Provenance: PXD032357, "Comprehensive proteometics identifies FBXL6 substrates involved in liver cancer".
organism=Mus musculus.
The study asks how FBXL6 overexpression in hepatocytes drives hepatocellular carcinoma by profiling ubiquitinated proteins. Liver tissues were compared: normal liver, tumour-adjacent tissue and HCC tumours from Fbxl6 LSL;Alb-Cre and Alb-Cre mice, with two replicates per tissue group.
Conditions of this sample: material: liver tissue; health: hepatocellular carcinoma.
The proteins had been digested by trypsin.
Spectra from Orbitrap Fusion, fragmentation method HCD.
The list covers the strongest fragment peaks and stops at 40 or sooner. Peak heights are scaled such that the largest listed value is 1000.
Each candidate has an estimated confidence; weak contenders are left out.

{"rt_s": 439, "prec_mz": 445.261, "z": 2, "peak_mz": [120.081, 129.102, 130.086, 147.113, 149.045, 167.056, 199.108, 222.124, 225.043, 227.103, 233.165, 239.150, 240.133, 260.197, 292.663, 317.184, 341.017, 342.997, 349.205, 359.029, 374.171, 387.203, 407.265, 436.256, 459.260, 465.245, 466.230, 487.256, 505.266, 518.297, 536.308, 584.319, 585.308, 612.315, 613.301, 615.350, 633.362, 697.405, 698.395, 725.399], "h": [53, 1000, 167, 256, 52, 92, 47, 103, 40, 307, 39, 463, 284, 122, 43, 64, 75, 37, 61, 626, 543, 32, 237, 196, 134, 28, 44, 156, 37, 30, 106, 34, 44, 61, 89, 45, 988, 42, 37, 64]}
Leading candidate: QKPEFLK
Assignment confidence: high
Modifications: none; Chemical formula: C42H68N10O11; Monoisotopic mass: 888.5069 Da; Share of listed intensity explained: 78%; Bonds covered: 5 of 6; Observed mass: 888.507 Da; Order not shown by the fragments: Q1-K2
Interpreted peaks: immonium F 120.081, y1-H2O 129.102, y1-NH3 130.086, y1 147.113, int. PE-CO 199.108, int. PE 227.103, b2-H2O 239.150, b2-NH3 240.133, y2 260.197, y5^2+ 317.184, int. PEF 374.171, y3 407.265, precursor-H2O^2+ 436.256, b4-H2O 465.245, b4-NH3 466.230, int. PEFL 487.256, y4-H2O 518.297, y4 536.308, b5-H2O 612.315, b5-NH3 613.301, y5-H2O 615.350, y5 633.362, b6-H2O 725.399